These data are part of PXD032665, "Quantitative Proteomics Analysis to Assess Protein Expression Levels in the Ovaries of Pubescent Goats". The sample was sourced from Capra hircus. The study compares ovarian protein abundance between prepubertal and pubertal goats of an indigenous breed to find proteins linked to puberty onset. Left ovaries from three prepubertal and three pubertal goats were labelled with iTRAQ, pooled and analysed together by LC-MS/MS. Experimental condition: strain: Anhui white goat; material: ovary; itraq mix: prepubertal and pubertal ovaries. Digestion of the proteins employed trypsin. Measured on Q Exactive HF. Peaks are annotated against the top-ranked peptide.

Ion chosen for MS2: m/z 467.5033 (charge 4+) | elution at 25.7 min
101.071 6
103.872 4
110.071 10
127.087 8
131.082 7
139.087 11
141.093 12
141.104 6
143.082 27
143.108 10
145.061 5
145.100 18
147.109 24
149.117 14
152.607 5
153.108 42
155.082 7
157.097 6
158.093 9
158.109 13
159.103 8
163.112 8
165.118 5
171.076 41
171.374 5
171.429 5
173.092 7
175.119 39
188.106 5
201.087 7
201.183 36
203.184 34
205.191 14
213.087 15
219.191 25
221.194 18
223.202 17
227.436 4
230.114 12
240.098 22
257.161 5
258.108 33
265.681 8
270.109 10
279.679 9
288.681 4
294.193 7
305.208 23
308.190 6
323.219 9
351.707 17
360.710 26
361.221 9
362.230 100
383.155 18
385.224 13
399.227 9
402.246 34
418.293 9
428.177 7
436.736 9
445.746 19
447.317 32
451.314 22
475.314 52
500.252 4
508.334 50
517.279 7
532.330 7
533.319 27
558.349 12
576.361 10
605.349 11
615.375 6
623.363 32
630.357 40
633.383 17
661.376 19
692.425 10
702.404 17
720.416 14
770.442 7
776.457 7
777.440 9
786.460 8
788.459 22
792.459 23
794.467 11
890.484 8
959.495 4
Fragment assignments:
  240.098 int(GSP[Oxidation]-H2O)
  258.108 int(GSP[Oxidation])
  270.109 int(GPD)
  305.208 tag ion
  351.707 y4-H2O++
  360.710 y4++
  362.230 b1
  383.155 int(P[Oxidation]GPD)
  428.177 int(P[Oxidation]GSP[Oxidation]G)
  436.736 y6-H2O++
  445.746 y6++
  447.317 a2
  451.314 y1
  475.314 b2
  508.334 y2
  558.349 b3-H2O
  576.361 b3
  605.349 y3-H2O
  615.375 b4-H2O
  623.363 y3
  633.383 b4
  702.404 b5-H2O
  720.416 b5
  777.440 y5
  890.484 b7
  959.495 b8-H2O
Leading candidate: [iTRAQ8plex]-GLTGSP[Oxidation]GSP[Oxidation]GPDGK[iTRAQ8plex]
Assignment confidence: 0.65
Not ruled out: [iTRAQ8plex]-GLTGSP[Oxidation]GSPGP[Oxidation]DGK[iTRAQ8plex] (0.05)
These differ only in where the modification sits.